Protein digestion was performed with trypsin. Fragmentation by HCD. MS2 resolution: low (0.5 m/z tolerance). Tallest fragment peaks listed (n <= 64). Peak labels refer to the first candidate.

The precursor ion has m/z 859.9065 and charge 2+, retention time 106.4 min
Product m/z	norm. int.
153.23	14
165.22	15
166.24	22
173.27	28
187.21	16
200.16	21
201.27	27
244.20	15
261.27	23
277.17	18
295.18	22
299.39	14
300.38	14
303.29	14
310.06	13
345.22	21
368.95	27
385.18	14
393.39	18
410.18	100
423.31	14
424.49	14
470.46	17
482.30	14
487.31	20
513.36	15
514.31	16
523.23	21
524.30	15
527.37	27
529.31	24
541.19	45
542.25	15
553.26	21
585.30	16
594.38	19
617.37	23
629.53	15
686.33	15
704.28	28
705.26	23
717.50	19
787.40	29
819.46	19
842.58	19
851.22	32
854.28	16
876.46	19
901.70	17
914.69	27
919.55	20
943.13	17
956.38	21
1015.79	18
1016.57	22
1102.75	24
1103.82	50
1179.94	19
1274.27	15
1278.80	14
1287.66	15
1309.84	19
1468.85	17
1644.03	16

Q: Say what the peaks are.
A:
ion	m/z
y2 +NK	261.27
y4 +LI	487.31
y8	914.69
y9 +T	1015.79
y11 +MY	1309.84
b1 +(fo)-H	166.24
b2 +E	295.18
b3 +D	410.18
b4 +M	541.19
b5 +Y	704.28
b7 +TA	876.46
y2-NH3	244.20
y4-NH3	470.46
b2-H2O	277.17
b4-H2O	523.23
b5-H2O	686.33
b6-H2O	787.40
p-H2O++	851.22
b4 13C	542.25

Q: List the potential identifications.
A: (fo)-HEDMYTAINELINK (highly likely, 90%)

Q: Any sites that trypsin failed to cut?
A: Zero.

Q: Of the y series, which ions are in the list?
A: y2, y4, y8, y9 and y11.

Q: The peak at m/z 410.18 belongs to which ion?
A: At m/z 410.18 the ion is b3, which denotes the first 3 residues (HED), charge 1+.